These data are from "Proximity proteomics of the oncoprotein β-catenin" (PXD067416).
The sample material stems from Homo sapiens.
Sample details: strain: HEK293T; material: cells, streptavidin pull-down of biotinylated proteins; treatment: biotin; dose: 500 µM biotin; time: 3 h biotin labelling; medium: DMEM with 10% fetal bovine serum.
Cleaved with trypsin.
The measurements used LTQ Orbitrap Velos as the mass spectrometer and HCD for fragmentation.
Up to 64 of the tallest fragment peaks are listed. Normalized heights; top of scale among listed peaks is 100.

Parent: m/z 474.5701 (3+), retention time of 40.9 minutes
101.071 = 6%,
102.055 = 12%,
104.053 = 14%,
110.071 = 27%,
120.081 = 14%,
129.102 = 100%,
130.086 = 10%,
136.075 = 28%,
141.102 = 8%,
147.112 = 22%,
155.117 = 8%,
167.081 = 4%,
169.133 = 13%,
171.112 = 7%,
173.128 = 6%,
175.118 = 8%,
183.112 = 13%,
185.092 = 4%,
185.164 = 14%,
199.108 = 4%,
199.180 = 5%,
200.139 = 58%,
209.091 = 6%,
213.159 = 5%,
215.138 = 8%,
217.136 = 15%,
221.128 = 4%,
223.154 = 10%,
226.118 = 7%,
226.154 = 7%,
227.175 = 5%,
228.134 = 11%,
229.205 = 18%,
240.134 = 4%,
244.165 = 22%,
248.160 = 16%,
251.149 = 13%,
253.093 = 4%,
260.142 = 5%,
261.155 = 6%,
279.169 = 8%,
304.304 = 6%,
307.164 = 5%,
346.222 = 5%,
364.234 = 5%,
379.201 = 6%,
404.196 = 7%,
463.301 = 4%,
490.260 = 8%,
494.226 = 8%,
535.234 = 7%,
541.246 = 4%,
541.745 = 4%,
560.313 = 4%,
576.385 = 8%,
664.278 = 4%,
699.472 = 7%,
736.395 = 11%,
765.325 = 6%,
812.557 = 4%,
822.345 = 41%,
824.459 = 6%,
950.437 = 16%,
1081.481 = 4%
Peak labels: imm E 102.06 | imm M 104.05 | y1-H2O+ 129.10 | y1-NH3+ 130.09 | y1+ 147.11 | a2+ 200.14 | y2-H2O+ 226.15 | b2+ 228.13 | y2+ 244.17 | y3+ 404.20 | y4+ 535.23 | y9++ 541.25 | y9++ isotope 541.75 | y5+ 664.28 | y6+ 765.33 | y7+ 822.35 | y8+ 950.44 | y9+ 1081.48
Peptide matches: {"NLIMKGTEMC[+57.0215]PK": 0.99}
Modified residues: carbamidomethylation on C10 | Theoretical neutral mass: 1420.6877 Da | Precursor mass error: +0.6 ppm | Share of listed intensity explained: 47%
Another precursor seems to contribute: HLIVLINK [z=2] - b2+ 251.15 | y2+ 261.16 | b3+ 364.23 | b4+ 463.30 | b5+ 576.39 | y6+ 699.47 | y7+ 812.56